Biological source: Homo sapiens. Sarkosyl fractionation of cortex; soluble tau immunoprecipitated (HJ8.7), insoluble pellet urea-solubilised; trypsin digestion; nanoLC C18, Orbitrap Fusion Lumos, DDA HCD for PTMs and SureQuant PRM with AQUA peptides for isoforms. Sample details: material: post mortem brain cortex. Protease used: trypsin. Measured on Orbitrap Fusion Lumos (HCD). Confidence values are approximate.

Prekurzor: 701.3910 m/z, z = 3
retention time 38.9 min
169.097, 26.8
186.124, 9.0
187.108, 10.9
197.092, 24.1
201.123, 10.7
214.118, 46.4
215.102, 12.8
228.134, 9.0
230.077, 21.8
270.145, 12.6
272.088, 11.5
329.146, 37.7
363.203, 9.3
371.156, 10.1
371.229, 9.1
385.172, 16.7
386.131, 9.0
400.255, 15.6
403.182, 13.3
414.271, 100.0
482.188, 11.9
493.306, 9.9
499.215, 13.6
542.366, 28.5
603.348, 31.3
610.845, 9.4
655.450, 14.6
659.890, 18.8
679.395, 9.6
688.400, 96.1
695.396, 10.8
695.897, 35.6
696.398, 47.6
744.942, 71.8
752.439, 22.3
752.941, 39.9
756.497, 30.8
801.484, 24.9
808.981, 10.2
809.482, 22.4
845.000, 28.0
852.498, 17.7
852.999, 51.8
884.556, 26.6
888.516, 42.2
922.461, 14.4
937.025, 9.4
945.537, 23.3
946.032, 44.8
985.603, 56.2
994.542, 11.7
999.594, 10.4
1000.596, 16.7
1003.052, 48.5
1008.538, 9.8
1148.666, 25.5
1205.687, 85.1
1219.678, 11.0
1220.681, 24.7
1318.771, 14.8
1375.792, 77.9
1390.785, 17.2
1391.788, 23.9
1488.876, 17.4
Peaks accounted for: a2 = 186.12, b2-NH3 = 197.09, b2 = 214.12, y4 = 400.26, y11²⁺ = 610.85, prec-H2O³⁺ = 695.40, y13²⁺ = 695.90, y13²⁺ 13C = 696.40, y14²⁺ = 752.44, y14²⁺ 13C = 752.94, y15²⁺ = 808.98, y16²⁺ = 852.50, y9 = 1000.60, y11 = 1220.68, y13 = 1390.79, y13 13C = 1391.79
Top hit: VNNASLIGLGYTQ(deam)TLRPGVK
Estimated probability: 85%
PTMs: deamidation on Q13
Chemical formula: C93H156N26O29
Calculated monoisotopic mass: 2101.1532 Da
Error: -0.9 ppm
Matched intensity: 22%
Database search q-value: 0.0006
Protein's organism: Homo sapiens
Observed mass: 2101.151 Da
Order not shown by the fragments: V1-N2, N3-A4, G8-L9, G10-Y11, T12-R16, P17-K20